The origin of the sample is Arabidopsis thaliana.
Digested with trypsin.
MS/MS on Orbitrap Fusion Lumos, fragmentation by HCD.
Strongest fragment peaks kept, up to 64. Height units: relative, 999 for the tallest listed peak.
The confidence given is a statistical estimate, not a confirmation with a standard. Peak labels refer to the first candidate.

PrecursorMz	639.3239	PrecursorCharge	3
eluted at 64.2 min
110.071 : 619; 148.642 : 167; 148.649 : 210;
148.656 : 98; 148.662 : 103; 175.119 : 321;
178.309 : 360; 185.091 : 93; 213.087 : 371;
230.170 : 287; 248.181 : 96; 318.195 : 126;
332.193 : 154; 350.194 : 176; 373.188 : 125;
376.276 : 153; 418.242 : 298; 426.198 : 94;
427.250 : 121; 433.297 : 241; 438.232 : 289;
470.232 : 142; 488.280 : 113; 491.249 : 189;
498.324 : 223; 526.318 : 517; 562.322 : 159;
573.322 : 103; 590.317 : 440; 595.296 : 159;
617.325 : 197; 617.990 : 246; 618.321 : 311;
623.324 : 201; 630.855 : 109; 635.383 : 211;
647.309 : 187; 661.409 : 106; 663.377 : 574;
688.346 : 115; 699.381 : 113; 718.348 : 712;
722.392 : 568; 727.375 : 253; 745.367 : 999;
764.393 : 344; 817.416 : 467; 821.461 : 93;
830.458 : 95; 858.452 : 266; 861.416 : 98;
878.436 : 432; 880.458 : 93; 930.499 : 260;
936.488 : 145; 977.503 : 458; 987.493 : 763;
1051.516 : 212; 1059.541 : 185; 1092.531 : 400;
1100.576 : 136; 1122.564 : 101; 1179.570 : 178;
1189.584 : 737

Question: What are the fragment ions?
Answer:
ion	m/z
imm. H	110.071
y1	175.119
tag ion	230.170
PDVN internal	426.198
b2-CH4SO	427.250
b6++	470.232
y4	488.280
b2	491.249
b3-CH4SO	526.318
a3	562.322
b3	590.317
y10++	595.296
y5	617.325
precursor-CH4SO+++	617.990
precursor-CH4SO+++ iso1	618.321
b4-CH4SO	663.377
a4	699.381
b4	727.375
y6	764.393
y7-NH3	861.416
y7	878.436
y8	977.503
y9	1092.531
y10	1189.584

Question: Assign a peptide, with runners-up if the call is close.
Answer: (+229.16)-M(+15.99)NVHPDVNFEELAR
Assignment confidence: 0.99

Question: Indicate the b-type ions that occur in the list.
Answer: b2, b3, b4 and b6.